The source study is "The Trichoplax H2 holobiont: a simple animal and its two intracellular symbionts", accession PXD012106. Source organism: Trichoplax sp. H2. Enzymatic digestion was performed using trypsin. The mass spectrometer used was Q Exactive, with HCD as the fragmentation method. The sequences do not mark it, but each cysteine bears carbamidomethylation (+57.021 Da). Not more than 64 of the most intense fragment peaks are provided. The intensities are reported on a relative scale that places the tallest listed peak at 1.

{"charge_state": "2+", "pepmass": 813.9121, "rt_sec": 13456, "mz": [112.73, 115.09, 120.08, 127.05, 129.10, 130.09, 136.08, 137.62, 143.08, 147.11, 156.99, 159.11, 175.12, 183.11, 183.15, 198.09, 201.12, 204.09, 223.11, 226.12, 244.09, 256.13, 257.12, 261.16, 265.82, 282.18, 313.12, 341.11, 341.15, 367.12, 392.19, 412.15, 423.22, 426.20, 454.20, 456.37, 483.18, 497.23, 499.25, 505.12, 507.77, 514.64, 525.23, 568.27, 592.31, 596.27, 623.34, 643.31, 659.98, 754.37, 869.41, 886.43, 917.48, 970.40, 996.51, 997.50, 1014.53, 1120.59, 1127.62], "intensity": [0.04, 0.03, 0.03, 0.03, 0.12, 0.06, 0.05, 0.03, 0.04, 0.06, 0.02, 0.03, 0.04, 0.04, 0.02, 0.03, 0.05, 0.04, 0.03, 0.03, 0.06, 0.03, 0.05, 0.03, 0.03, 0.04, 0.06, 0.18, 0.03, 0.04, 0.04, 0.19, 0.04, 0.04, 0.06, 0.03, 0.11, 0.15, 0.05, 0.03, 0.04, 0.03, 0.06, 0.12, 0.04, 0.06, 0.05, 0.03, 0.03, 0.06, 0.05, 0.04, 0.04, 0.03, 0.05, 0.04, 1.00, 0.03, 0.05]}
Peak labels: 147.11 y1+ +K, 261.16 y2+ +N, 392.19 y3+ +M, 592.31 y5+ +SL, 917.48 y8+ +PDL, 1014.53 y9+ +P, 507.77 y9++, 1127.62 y10+ +L, 143.08 b2+ +AA, 257.12 b3+ +N, 129.10 y1-H2O+, 130.09 y1-NH3+, 996.51 y9-H2O+, 997.50 y9-NH3+, 499.25 y9-NH3++, 412.15 b5-NH3+, 483.18 b6-NH3+, 596.27 b7-NH3+, 115.09 a2+, 183.11 internal LS-H2O, 201.12 internal LS, 244.09 internal N(+0.98)GA, 282.18 internal ALP, 423.22 internal LPPD, 623.34 internal PPDLSL
Best hit: AANN(+0.98)GALPPDLSLMNK
Assignment confidence: good
Other contenders: none close
Modifications: deamidation on N4; Elemental formula: C69H115N19O24S; Calculated monoisotopic mass: 1625.8083 Da; Error: +0.8 ppm; Matched intensity: 60%; Protein match: Cytochrome c1, heme protein, mitochondrial (TRIADDRAFT_37081, B3RJF4); Residues whose order the peaks leave open: N4-A6, P9-L11, S12-L13